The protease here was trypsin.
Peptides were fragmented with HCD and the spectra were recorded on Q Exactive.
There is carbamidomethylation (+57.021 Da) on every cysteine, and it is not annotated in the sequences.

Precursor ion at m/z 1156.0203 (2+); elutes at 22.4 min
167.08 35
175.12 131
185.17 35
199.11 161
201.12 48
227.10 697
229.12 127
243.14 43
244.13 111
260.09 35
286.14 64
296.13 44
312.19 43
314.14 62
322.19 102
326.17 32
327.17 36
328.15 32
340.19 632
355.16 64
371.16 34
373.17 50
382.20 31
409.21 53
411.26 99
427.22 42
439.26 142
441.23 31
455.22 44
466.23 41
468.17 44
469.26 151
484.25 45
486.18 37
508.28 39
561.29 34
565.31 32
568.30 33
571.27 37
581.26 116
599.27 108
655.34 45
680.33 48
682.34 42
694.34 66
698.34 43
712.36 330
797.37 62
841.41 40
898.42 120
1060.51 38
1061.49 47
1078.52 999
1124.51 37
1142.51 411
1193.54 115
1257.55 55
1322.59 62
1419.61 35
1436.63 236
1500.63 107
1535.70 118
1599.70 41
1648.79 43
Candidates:
#1 LDGSPELVNEDPM[+15.9949]GEGWFFR (99%)
Chemical formula: C103H147N25O34S | Mass error: -0.1 ppm | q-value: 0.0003 | Measured neutral mass: 2310.026 Da | Residues whose order the peaks leave open: L1-D2, P5-E6, N9-E10, P12-M13
Annotated peaks: 175.12 (y1+); 322.19 (y2+); 469.26 (y3+); 655.34 (y4+); 841.41 (y6+); 898.42 (y7+); 1142.51 (y9+); 1257.55 (y10+); 1500.63 (y12+); 229.12 (b2+); 286.14 (b3+); 373.17 (b4+); 599.27 (b6+); 712.36 (b7+); 1599.70 (b15+); 1078.52 (y9-CH4SO+); 1124.51 (y9-H2O+); 1193.54 (y10-CH4SO+); 1322.59 (y11-CH4SO+); 1436.63 (y12-CH4SO+); 1535.70 (y13-CH4SO+); 1648.79 (y14-CH4SO+); 355.16 (b4-H2O+); 581.26 (b6-H2O+); 694.34 (b7-H2O+); 201.12 (a2+); 571.27 (a6+); 260.09 (internal DGS); 296.13 (internal SPE-H2O); 314.14 (internal SPE); 340.19 (internal PEL); 371.16 (internal GSPE); 427.22 (internal SPEL); 439.26 (internal PELV); 682.34 (internal PELVNE)